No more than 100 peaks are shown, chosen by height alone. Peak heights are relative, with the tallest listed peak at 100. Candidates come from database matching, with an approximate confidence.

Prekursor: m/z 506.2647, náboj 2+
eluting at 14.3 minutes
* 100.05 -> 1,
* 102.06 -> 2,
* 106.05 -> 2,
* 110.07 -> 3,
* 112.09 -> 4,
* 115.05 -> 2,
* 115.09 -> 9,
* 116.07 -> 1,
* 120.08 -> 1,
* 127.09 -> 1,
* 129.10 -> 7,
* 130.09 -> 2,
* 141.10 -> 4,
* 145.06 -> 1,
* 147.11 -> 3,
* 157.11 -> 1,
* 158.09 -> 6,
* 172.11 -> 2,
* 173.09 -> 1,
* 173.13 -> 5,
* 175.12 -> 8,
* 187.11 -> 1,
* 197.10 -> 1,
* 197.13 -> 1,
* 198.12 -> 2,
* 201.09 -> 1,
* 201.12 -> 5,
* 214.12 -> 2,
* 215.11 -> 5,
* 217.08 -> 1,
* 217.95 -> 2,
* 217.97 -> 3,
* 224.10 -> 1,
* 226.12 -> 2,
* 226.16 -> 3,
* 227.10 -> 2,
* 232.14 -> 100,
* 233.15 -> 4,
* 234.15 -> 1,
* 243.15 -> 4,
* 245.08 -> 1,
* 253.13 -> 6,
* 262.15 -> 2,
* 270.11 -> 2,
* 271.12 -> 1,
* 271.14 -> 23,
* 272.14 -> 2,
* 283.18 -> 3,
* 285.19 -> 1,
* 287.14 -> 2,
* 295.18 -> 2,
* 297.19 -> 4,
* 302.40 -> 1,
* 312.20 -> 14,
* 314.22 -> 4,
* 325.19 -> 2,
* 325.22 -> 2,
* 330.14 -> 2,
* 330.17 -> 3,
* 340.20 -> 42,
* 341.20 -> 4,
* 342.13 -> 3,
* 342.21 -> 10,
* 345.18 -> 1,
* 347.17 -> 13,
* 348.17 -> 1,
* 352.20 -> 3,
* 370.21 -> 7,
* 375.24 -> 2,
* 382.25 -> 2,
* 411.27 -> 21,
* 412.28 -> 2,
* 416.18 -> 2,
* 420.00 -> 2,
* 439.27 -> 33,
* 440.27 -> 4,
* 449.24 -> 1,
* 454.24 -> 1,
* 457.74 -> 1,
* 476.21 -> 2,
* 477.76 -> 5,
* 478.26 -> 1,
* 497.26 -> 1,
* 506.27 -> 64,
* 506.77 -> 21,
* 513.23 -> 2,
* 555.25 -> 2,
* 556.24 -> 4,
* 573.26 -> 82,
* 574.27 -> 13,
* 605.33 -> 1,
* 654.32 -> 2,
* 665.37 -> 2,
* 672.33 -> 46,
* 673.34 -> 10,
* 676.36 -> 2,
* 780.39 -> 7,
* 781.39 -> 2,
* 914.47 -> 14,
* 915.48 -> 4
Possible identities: {"PK[GG]VPEDGR": "firm"}
PTMs: a diglycine remnant of ubiquitin on K2
Molecular formula: C42H70N14O15
Mass error: +0.3 ppm
Bond coverage: 7 of 7
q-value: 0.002
Species: Homo sapiens
Neutral mass: 1010.515 Da
Annotation: y(2) = 232.14, y(5) = 573.26, precursor++ = 506.27, y(6) = 672.33, b(2) = 340.20, b(3) = 439.27, precursor++ isotope = 506.77, a(3) = 411.27, y(7) = 914.47, a(2) = 312.20, y(5) isotope = 574.27, y(3) = 347.17, int K[GG]V = 342.21, y(6) isotope = 673.34, y(1) = 175.12, b(6) = 780.39, y(1)-NH3 = 158.09, y(2)-NH3 = 215.11, b(3) isotope = 440.27, y(7) isotope = 915.48, immonium R-NH3 = 112.09, b(2) isotope = 341.20, y(2) isotope = 233.15, y(5)-NH3 = 556.24, int K[GG]V-CO = 314.22, int PED = 342.13, a(3) isotope = 412.28, immonium E = 102.06, y(6)-H2O = 654.32, y(5)++ = 287.14, y(4) = 476.21, int PE = 227.10, y(3)-NH3 = 330.14, b(6) isotope = 781.39, y(5)-H2O = 555.25, b(5) = 665.37, y(7)++ = 457.74, precursor-H2O++ = 497.26, int ED = 245.08, y(1)-H2O = 157.11, int ED-CO = 217.08, int VP = 197.13, y(3) isotope = 348.17

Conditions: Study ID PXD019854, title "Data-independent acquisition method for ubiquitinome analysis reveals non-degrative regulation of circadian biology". Biological source: Homo sapiens. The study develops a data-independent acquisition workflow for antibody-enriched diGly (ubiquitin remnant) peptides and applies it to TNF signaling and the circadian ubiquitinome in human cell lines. Sample details: strain: U2OS; material: cells; treatment: MG132 (proteasome inhibitor); dose: 10 µM; time: 4 h; medium: DMEM with 10% fetal bovine serum; extract: diGly (K-ε-GG) antibody enrichment; fraction: pool P2. Proteolysis: trypsin. Instrument: Q Exactive, HCD.